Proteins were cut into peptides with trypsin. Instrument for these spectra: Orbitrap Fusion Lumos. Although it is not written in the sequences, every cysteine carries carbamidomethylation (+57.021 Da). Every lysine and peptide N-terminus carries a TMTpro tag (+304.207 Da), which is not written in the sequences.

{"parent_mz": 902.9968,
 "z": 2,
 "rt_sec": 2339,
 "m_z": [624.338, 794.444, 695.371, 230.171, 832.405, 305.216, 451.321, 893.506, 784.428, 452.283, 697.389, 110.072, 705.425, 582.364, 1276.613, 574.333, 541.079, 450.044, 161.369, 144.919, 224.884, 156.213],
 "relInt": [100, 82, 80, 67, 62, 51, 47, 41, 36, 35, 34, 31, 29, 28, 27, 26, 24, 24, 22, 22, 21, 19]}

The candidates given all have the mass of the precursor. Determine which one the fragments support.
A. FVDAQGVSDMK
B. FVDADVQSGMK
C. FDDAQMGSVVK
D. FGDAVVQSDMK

Answer D: FGDAVVQSDMK. b and y ions that find a matching peak: 5 for A, 3 for B, 2 for C and 9 for D.

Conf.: secure, 99%
Assigned peaks:
305.216 cleaved tag
451.321 y1
452.283 b1
582.364 y2
624.338 b3
695.371 b4
697.389 y3
784.428 y4
794.444 b5
893.506 b6